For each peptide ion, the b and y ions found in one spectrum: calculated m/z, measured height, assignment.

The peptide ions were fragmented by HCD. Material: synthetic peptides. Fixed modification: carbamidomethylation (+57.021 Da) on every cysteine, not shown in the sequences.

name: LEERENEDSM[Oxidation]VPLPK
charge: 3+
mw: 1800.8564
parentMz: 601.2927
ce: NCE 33
data:
- mz: 1445.621
  intensity: 26
  annotation: "b12"
- mz: 1348.568
  intensity: 32
  annotation: "b11"
- mz: 1249.500
  intensity: 38
  annotation: "b10"
- mz: 1102.465
  intensity: 43
  annotation: "b9"
- mz: 1015.433
  intensity: 106
  annotation: "b8"
- mz: 902.465
  intensity: 44
  annotation: "y8"
- mz: 900.406
  intensity: 59
  annotation: "b7"
- mz: 844.893
  intensity: 214
  annotation: "y14++"
- mz: 780.372
  intensity: 201
  annotation: "y13++"
- mz: 771.363
  intensity: 206
  annotation: "b6"
- mz: 715.851
  intensity: 35
  annotation: "y12++"
- mz: 700.406
  intensity: 61
  annotation: "y6"
- mz: 657.320
  intensity: 27
  annotation: "b5"
- mz: 625.254
  intensity: 18
  annotation: "b10++"
- mz: 573.279
  intensity: 26
  annotation: "y10++"
- mz: 553.371
  intensity: 128
  annotation: "y5"
- mz: 551.736
  intensity: 43
  annotation: "b9++"
- mz: 528.278
  intensity: 22
  annotation: "b4"
- mz: 508.220
  intensity: 54
  annotation: "b8++"
- mz: 454.302
  intensity: 439
  annotation: "y4"
- mz: 450.707
  intensity: 25
  annotation: "b7++"
- mz: 394.223
  intensity: 20
  annotation: "y7++"
- mz: 386.185
  intensity: 14
  annotation: "b6++"
- mz: 357.250
  intensity: 48
  annotation: "y3"
- mz: 244.166
  intensity: 1000
  annotation: "y2"
- mz: 243.134
  intensity: 174
  annotation: "b2"
- mz: 227.655
  intensity: 28
  annotation: "y4++"
- mz: 147.113
  intensity: 144
  annotation: "y1"

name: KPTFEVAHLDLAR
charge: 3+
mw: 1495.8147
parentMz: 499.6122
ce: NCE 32
data:
- mz: 1271.674
  intensity: 50
  annotation: "y11"
- mz: 1170.627
  intensity: 171
  annotation: "y10"
- mz: 1023.562
  intensity: 194
  annotation: "b9"
- mz: 1023.558
  intensity: 194
  annotation: "y9"
- mz: 910.478
  intensity: 31
  annotation: "b8"
- mz: 894.516
  intensity: 285
  annotation: "y8"
- mz: 795.447
  intensity: 580
  annotation: "y7"
- mz: 773.419
  intensity: 280
  annotation: "b7"
- mz: 724.410
  intensity: 523
  annotation: "y6"
- mz: 702.382
  intensity: 85
  annotation: "b6"
- mz: 684.867
  intensity: 1000
  annotation: "y12++"
- mz: 636.341
  intensity: 490
  annotation: "y11++"
- mz: 626.340
  intensity: 12
  annotation: "b11++"
- mz: 603.314
  intensity: 100
  annotation: "b5"
- mz: 587.351
  intensity: 783
  annotation: "y5"
- mz: 585.817
  intensity: 466
  annotation: "y10++"
- mz: 569.798
  intensity: 71
  annotation: "b10++"
- mz: 512.285
  intensity: 198
  annotation: "b9++"
- mz: 512.283
  intensity: 198
  annotation: "y9++"
- mz: 474.271
  intensity: 566
  annotation: "b4"
- mz: 474.267
  intensity: 566
  annotation: "y4"
- mz: 455.743
  intensity: 128
  annotation: "b8++"
- mz: 447.761
  intensity: 140
  annotation: "y8++"
- mz: 398.227
  intensity: 151
  annotation: "y7++"
- mz: 362.709
  intensity: 430
  annotation: "y6++"
- mz: 359.240
  intensity: 424
  annotation: "y3"
- mz: 327.203
  intensity: 12
  annotation: "b3"
- mz: 294.179
  intensity: 11
  annotation: "y5++"
- mz: 246.156
  intensity: 68
  annotation: "y2"
- mz: 226.155
  intensity: 197
  annotation: "b2"
- mz: 175.119
  intensity: 227
  annotation: "y1"

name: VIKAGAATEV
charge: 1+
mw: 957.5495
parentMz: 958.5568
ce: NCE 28
data:
- mz: 859.488
  intensity: 268
  annotation: "y9"
- mz: 841.478
  intensity: 1000
  annotation: "b9"
- mz: 746.404
  intensity: 929
  annotation: "y8"
- mz: 712.435
  intensity: 729
  annotation: "b8"
- mz: 618.309
  intensity: 440
  annotation: "y7"
- mz: 611.388
  intensity: 936
  annotation: "b7"
- mz: 540.350
  intensity: 747
  annotation: "b6"
- mz: 469.313
  intensity: 199
  annotation: "b5"
- mz: 412.292
  intensity: 673
  annotation: "b4"
- mz: 348.177
  intensity: 112
  annotation: "y3"
- mz: 341.255
  intensity: 118
  annotation: "b3"
- mz: 213.160
  intensity: 133
  annotation: "b2"

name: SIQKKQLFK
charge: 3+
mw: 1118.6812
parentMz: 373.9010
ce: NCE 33
data:
- mz: 791.514
  intensity: 165
  annotation: "y6"
- mz: 663.419
  intensity: 388
  annotation: "y5"
- mz: 535.324
  intensity: 232
  annotation: "y4"
- mz: 516.832
  intensity: 40
  annotation: "y8++"
- mz: 487.295
  intensity: 20
  annotation: "b8++"
- mz: 460.290
  intensity: 85
  annotation: "y7++"
- mz: 407.265
  intensity: 250
  annotation: "y3"
- mz: 396.261
  intensity: 95
  annotation: "y6++"
- mz: 332.213
  intensity: 28
  annotation: "y5++"
- mz: 329.182
  intensity: 34
  annotation: "b3"
- mz: 294.181
  intensity: 644
  annotation: "y2"
- mz: 204.136
  intensity: 15
  annotation: "y3++"
- mz: 201.123
  intensity: 195
  annotation: "b2"
- mz: 147.113
  intensity: 1000
  annotation: "y1"

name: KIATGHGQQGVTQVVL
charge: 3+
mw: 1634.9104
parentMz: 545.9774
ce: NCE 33
data:
- mz: 1306.686
  intensity: 13
  annotation: "b13"
- mz: 1178.628
  intensity: 34
  annotation: "b12"
- mz: 1077.580
  intensity: 72
  annotation: "b11"
- mz: 978.512
  intensity: 31
  annotation: "b10"
- mz: 921.490
  intensity: 44
  annotation: "b9"
- mz: 793.432
  intensity: 44
  annotation: "b8"
- mz: 754.415
  intensity: 26
  annotation: "y15++"
- mz: 752.915
  intensity: 13
  annotation: "b15++"
- mz: 703.381
  intensity: 266
  annotation: "b14++"
- mz: 665.373
  intensity: 16
  annotation: "b7"
- mz: 653.847
  intensity: 957
  annotation: "b13++"
- mz: 608.352
  intensity: 66
  annotation: "b6"
- mz: 589.817
  intensity: 479
  annotation: "b12++"
- mz: 539.294
  intensity: 1000
  annotation: "b11++"
- mz: 489.759
  intensity: 539
  annotation: "b10++"
- mz: 471.293
  intensity: 19
  annotation: "b5"
- mz: 461.249
  intensity: 121
  annotation: "b9++"
- mz: 414.271
  intensity: 25
  annotation: "b4"
- mz: 397.219
  intensity: 17
  annotation: "b8++"
- mz: 333.190
  intensity: 4
  annotation: "b7++"
- mz: 330.239
  intensity: 13
  annotation: "y3"
- mz: 313.223
  intensity: 45
  annotation: "b3"
- mz: 242.186
  intensity: 50
  annotation: "b2"
- mz: 231.170
  intensity: 600
  annotation: "y2"
- mz: 132.102
  intensity: 381
  annotation: "y1"

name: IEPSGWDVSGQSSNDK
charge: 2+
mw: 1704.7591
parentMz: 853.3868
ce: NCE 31
data:
- mz: 1463.640
  intensity: 312
  annotation: "y14"
- mz: 1366.587
  intensity: 300
  annotation: "y13"
- mz: 1279.555
  intensity: 360
  annotation: "y12"
- mz: 1222.533
  intensity: 172
  annotation: "y11"
- mz: 1036.454
  intensity: 706
  annotation: "y10"
- mz: 921.427
  intensity: 470
  annotation: "y9"
- mz: 822.359
  intensity: 1000
  annotation: "y8"
- mz: 735.327
  intensity: 424
  annotation: "y7"
- mz: 732.323
  intensity: 875
  annotation: "y14++"
- mz: 683.797
  intensity: 21
  annotation: "y13++"
- mz: 678.305
  intensity: 76
  annotation: "y6"
- mz: 670.320
  intensity: 24
  annotation: "b6"
- mz: 550.247
  intensity: 344
  annotation: "y5"
- mz: 484.240
  intensity: 18
  annotation: "b5"
- mz: 463.215
  intensity: 162
  annotation: "y4"
- mz: 376.183
  intensity: 125
  annotation: "y3"
- mz: 262.140
  intensity: 82
  annotation: "y2"
- mz: 243.134
  intensity: 269
  annotation: "b2"
- mz: 147.113
  intensity: 80
  annotation: "y1"

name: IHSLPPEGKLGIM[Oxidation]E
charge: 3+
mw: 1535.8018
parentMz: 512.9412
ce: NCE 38
data:
- mz: 989.497
  intensity: 98
  annotation: "y9"
- mz: 892.444
  intensity: 80
  annotation: "y8"
- mz: 774.414
  intensity: 28
  annotation: "b7"
- mz: 763.402
  intensity: 251
  annotation: "y7"
- mz: 706.380
  intensity: 34
  annotation: "y6"
- mz: 621.864
  intensity: 42
  annotation: "b12++"
- mz: 578.285
  intensity: 87
  annotation: "y5"
- mz: 565.322
  intensity: 88
  annotation: "b11++"
- mz: 548.319
  intensity: 271
  annotation: "b5"
- mz: 543.779
  intensity: 64
  annotation: "y10++"
- mz: 495.252
  intensity: 78
  annotation: "y9++"
- mz: 451.266
  intensity: 886
  annotation: "b4"
- mz: 408.180
  intensity: 32
  annotation: "y3"
- mz: 338.182
  intensity: 877
  annotation: "b3"
- mz: 323.190
  intensity: 29
  annotation: "b6++"
- mz: 295.096
  intensity: 355
  annotation: "y2"
- mz: 274.663
  intensity: 136
  annotation: "b5++"
- mz: 251.150
  intensity: 1000
  annotation: "b2"
- mz: 148.060
  intensity: 506
  annotation: "y1"